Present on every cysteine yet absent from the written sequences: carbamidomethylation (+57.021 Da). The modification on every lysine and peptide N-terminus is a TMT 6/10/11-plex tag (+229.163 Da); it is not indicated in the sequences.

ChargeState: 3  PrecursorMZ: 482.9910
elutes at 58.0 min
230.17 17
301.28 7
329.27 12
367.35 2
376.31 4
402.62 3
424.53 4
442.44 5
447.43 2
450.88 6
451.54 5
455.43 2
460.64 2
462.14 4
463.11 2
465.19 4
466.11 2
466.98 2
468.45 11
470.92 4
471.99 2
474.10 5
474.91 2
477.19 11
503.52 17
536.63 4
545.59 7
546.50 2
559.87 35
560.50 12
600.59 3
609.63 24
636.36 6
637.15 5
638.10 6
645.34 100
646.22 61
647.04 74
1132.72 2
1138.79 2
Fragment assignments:
376.31	y1
503.52	y5++
559.87	y6++
329.27	b1
442.44	b2
600.59	b4
536.63	b6++
301.28	a1
477.19	p-H2O+++
Matches:
#1 VIGTNKK 99%
Mods: only the fixed ones; Error: -1.8 ppm; Share of listed intensity explained: 20%; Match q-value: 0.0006; From protein: Transforming growth factor-beta-induced protein ig-h3 (Tgfbi, P82198); Taxon: Mus musculus; Observed mass: 1445.951 Da; Order taken from the database: G3-T4, N5-K6

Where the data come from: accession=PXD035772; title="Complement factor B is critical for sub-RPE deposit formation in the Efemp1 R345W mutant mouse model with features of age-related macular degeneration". The sample derives from Mus musculus. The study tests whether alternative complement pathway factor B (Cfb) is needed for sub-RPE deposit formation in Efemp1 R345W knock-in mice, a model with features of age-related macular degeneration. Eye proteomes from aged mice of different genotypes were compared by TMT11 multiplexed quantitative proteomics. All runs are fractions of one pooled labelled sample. The protease here was trypsin. Fragment spectra were generated by CID and measured on Orbitrap Fusion Lumos. Fragment m/z values are accurate only to about 0.5.